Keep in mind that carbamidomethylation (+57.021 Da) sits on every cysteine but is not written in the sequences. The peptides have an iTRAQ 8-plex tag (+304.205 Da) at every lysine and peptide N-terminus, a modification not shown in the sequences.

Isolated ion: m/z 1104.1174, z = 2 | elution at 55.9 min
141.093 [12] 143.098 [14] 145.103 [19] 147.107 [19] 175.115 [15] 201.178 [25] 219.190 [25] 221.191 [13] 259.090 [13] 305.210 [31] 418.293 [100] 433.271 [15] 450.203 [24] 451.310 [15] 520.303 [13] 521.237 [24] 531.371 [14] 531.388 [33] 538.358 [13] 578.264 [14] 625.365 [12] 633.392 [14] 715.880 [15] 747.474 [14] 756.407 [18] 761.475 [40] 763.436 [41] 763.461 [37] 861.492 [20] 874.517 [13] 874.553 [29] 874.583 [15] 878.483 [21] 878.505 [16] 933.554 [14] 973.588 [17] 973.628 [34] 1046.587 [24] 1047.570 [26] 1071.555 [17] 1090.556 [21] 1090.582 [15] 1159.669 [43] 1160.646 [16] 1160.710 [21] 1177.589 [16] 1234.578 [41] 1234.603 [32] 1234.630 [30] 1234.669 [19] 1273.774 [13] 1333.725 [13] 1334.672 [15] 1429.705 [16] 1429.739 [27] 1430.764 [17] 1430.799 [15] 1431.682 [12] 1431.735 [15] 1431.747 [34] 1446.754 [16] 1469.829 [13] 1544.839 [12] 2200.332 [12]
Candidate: LITELVGSPDDASLGFLR
Match probability: 99%
Runners-up: nothing close
Theoretical neutral mass: 2206.2152 Da
Precursor error: +2.3 ppm
Intensity explained: 30%
Bonds covered: 9 of 17
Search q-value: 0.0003
Protein's organism: Arachis hypogaea
Neutral mass: 2206.220 Da
Residues whose order the peaks leave open: T3-E4, P9-D10, A12-R18
Peak assignments:
141.093 [12] [?] 143.098 [14] [?] 145.103 [19] [?] 147.107 [19] [?] 175.115 [15] [?] 201.178 [25] [?] 219.190 [25] [?] 221.191 [13] [?] 259.090 [13] [?] 305.210 [31] [?] 418.293 [100] [b1] 433.271 [15] [?] 450.203 [24] [?] 451.310 [15] [?] 520.303 [13] [?] 521.237 [24] [?] 531.371 [14] [?] 531.388 [33] [b2] 538.358 [13] [?] 578.264 [14] [?] 625.365 [12] [?] 633.392 [14] [?] 715.880 [15] [?] 747.474 [14] [?] 756.407 [18] [?] 761.475 [40] [b4] 763.436 [41] [y7] 763.461 [37] [?] 861.492 [20] [?] 874.517 [13] [?] 874.553 [29] [b5] 874.583 [15] [?] 878.483 [21] [y8] 878.505 [16] [?] 933.554 [14] [?] 973.588 [17] [?] 973.628 [34] [b6] 1046.587 [24] [?] 1047.570 [26] [?] 1071.555 [17] [?] 1090.556 [21] [y10] 1090.582 [15] [?] 1159.669 [43] [?] 1160.646 [16] [?] 1160.710 [21] [?] 1177.589 [16] [y11] 1234.578 [41] [?] 1234.603 [32] [y12] 1234.630 [30] [?] 1234.669 [19] [?] 1273.774 [13] [?] 1333.725 [13] [?] 1334.672 [15] [?] 1429.705 [16] [?] 1429.739 [27] [y14-NH3] 1430.764 [17] [?] 1430.799 [15] [?] 1431.682 [12] [?] 1431.735 [15] [?] 1431.747 [34] [?] 1446.754 [16] [y14] 1469.829 [13] [?] 1544.839 [12] [?] 2200.332 [12] [?]

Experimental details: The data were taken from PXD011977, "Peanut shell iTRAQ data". Taxonomy: Arachis hypogaea. Proteolysis was carried out with trypsin. Acquisition instrument: TripleTOF 5600.